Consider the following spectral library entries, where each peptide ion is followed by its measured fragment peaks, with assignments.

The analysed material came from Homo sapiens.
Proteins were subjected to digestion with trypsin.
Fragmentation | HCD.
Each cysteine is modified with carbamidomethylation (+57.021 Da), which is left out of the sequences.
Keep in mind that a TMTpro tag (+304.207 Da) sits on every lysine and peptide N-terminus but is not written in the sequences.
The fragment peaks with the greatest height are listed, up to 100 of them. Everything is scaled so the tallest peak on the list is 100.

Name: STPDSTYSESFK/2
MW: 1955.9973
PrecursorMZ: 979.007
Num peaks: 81
136.076 12 immonium Y
138.055 31
163.060 10
164.347 5
168.066 12
168.614 5
178.166 7
186.076 8
199.656 6
204.086 24
227.755 24
230.172 16
232.179 18
233.181 43
251.206 6
267.879 6
305.216 48 whole tag
320.763 6
354.734 5
364.253 13 a1
383.157 11
388.291 11
392.248 71 b1
449.270 9
451.323 78 y1
465.301 24 a2
475.287 17 b2-H2O
493.297 100 b2
525.285 9
587.514 6
598.390 41 y2
605.396 7
685.424 71 y3
705.377 75 b4
769.938 8
781.310 7
792.409 22 b5
814.468 20 y4
862.456 5
864.480 8
865.463 10 a6
875.449 10 b6-H2O
879.999 23
883.489 6 y5-H2O
893.458 35 b6
901.498 59 y5
956.995 6
970.003 10 p-H2O++
1028.527 10 a7
1038.507 10 b7-H2O
1056.514 24 b7
1064.568 26 y6
1065.551 7
1091.497 12
1143.559 18 b8
1165.614 15 y7
1234.647 7 y8-H2O
1244.591 10
1252.642 39 y8
1254.591 6 b9-H2O
1272.602 22 b9
1273.586 8
1303.586 13
1304.583 17
1341.620 8 b10-H2O
1359.624 16 b10
1360.606 9
1446.712 9 y10-H2O
1464.718 41 y10
1488.687 10 b11-H2O
1507.717 9
1524.155 6
1565.760 9 y11
1652.796 12
1724.831 12
1777.869 12
1778.857 25
1794.879 20
1795.868 64
1796.862 94
1802.857 8
Certainty: 99%

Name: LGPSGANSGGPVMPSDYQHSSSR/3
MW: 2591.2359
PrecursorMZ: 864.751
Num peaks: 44
135.209 3
143.133 5
148.987 5
154.039 4
155.081 9 int GP
169.133 42 int PV-CO
179.170 6
197.128 15 int PV
226.154 8
227.757 19
321.202 8
349.712 9
350.219 5
358.717 6
390.307 6 a1
393.862 5
394.235 5
416.080 6
418.300 26 b1
436.215 12 y4
475.321 21 b2
480.786 7
494.772 12
542.791 9
573.272 12 y5
582.255 7 y10++
582.757 16
641.398 5 b4-H2O
659.404 9 b4
716.427 15 b5
759.469 7 a6
787.464 21 b6
901.508 18 b7
988.540 8 b8
1045.562 9 b9
1066.454 12 y9
1102.580 40 b10
1145.494 7 y10-H2O
1146.484 10 y10-NH3
1163.502 100 y10
1294.544 18 y11
1299.692 6
1394.602 6
1514.259 5
Certainty: 99%